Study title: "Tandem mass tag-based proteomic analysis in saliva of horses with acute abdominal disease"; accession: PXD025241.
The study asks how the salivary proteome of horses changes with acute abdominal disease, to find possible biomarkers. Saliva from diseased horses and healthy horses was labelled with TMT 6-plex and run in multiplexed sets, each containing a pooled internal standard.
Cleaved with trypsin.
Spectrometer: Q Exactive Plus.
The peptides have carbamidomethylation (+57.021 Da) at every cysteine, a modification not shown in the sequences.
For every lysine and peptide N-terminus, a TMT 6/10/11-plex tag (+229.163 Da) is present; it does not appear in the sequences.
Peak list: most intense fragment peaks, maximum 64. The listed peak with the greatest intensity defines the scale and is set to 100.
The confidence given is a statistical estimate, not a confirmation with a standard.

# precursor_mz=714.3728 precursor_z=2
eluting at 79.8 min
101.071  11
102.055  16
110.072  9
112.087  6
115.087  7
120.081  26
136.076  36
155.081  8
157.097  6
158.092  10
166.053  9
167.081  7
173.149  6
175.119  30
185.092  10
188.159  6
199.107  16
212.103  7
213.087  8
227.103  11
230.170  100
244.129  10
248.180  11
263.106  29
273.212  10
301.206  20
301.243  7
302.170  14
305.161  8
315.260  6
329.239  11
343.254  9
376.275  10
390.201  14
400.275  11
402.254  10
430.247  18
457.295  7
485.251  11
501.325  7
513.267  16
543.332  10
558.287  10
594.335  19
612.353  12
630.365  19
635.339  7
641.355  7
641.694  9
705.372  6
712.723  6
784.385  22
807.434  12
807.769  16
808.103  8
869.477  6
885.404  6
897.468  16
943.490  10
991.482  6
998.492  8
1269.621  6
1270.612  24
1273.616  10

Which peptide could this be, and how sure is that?
AELSPSEYFR
Conf.: firm
Other possibilities: none

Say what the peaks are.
{"y1": 175.12, "y3": 485.25, "y7": 885.40, "y8": 998.49, "b1": 301.21, "b2": 430.25, "b3": 543.33, "b4": 630.37, "b7": 943.49, "y1-NH3": 158.09, "y2-NH3": 305.16, "b4-H2O": 612.35, "a1": 273.21, "a2": 402.25, "prec-H2O 2+": 705.37, "immonium E": 102.06, "immonium R-NH3": 112.09, "immonium F": 120.08, "immonium Y": 136.08, "whole tag": 230.17}

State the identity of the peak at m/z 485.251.
The peak at m/z 485.251 is the ion y3, which here means the last 3 residues (YFR), charge 1+.

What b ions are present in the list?
b1, b2, b3, b4 and b7.